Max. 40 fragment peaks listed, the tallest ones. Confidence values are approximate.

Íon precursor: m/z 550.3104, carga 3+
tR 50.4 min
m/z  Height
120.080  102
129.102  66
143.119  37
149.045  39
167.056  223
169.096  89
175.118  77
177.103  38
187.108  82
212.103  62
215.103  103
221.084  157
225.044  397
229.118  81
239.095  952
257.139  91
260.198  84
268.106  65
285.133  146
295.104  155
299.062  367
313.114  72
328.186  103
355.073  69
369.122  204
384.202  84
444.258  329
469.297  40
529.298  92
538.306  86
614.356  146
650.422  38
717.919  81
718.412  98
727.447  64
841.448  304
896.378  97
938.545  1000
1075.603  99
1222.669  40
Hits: {"VDLVFHPNIGLPATR": "99%"}
Calculated mass: 1647.9097 Da
Precursor mass error: -0.2 ppm
Cleavages seen: 9 of 14
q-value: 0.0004
Residues whose order the peaks leave open: V1-D2, P7-N8, G10-L11, P12-T14
Identified fragments: 175.12 [y1], 444.26 [y4], 614.36 [y6], 727.45 [y7], 938.55 [y9], 1075.60 [y10], 538.31 [y10++], 1222.67 [y11], 717.92 [y13++], 215.10 [b2], 328.19 [b3], 529.30 [y10-H2O++], 187.11 [a2], 384.20 [internal-VFH], 120.08 [immonium F]

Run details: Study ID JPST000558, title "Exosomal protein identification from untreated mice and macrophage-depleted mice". Species of origin: Mus musculus. The study asks which proteins on plasma-derived exosomes may relate to exosome clearance, which is delayed in mice lacking macrophages. Exosomes from the plasma of macrophage-depleted mice and of untreated control mice were compared by proteomics, with three samples per group. Experimental condition: material: plasma-derived exosomes; treatment: macrophage depletion. Proteolytic enzyme: trypsin. Acquired on Q Exactive.